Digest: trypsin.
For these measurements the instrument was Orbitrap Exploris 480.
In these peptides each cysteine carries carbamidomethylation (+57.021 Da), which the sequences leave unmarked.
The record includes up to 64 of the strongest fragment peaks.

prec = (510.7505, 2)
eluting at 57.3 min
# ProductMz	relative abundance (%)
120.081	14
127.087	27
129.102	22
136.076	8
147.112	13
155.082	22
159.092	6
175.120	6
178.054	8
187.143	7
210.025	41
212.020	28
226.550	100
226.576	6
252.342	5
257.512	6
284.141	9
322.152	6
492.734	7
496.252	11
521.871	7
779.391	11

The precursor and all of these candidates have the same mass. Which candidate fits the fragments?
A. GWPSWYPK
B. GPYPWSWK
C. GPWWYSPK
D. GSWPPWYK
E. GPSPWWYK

E, namely GPSPWWYK. Matched b and y ion counts: 1 for A, 2 for B, 2 for C, 2 for D and 4 for E.

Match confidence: fairly high, 95%
Interpreted peaks: 127.087 (a2), 129.102 (y1-H2O), 136.076 (immonium Y), 147.112 (y1), 155.082 (b2), 159.092 (immonium W), 496.252 (y3), 779.391 (y5)